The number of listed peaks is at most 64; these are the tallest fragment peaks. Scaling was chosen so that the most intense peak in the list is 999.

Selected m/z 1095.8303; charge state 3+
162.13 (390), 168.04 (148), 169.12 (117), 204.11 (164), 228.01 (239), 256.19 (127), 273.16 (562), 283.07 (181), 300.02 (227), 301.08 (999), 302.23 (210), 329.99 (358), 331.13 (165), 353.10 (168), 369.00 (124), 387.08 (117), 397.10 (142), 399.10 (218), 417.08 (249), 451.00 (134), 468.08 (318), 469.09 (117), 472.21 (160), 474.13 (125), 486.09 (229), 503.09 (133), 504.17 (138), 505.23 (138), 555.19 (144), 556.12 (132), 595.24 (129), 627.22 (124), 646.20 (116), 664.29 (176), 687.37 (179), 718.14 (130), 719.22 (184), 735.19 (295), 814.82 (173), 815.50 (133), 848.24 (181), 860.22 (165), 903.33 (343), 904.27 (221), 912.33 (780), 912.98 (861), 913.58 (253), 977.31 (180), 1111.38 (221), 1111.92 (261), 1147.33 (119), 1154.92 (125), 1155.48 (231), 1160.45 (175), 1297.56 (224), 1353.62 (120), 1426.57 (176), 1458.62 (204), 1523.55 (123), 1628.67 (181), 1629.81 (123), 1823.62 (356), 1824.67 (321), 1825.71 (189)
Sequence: [+57.0215]-SQGSSC[+57.0215]ALESPDSVPVGIC[+57.0215]HGSLSESQGNPGK (75%)
Precursor neutral mass: 3284.469 Da
What each peak is: 204.11 (y2) | 273.16 (b2) | 283.07 (y3-H2O) | 301.08 (y3) | 329.99 (b3) | 397.10 (y4-H2O) | 399.10 (b4-H2O) | 417.08 (b4) | 472.21 (y5) | 486.09 (b5-H2O) | 504.17 (b5) | 646.20 (b6-H2O) | 664.29 (b6) | 687.37 (y7) | 718.14 (b7-NH3) | 735.19 (b7) | 814.82 (y16^2) | 848.24 (b8) | 903.33 (y9) | 904.27 (y9 isotope) | 912.33 (y18^2) | 977.31 (b9) | 1111.92 (y22^2) | 1155.48 (y23^2) | 1160.45 (y12) | 1297.56 (y13) | 1823.62 (y18) | 1824.67 (y18 isotope)

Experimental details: Enzymatic digestion was performed using trypsin. Fragmented using HCD. MS2 resolution: low (0.5 m/z tolerance).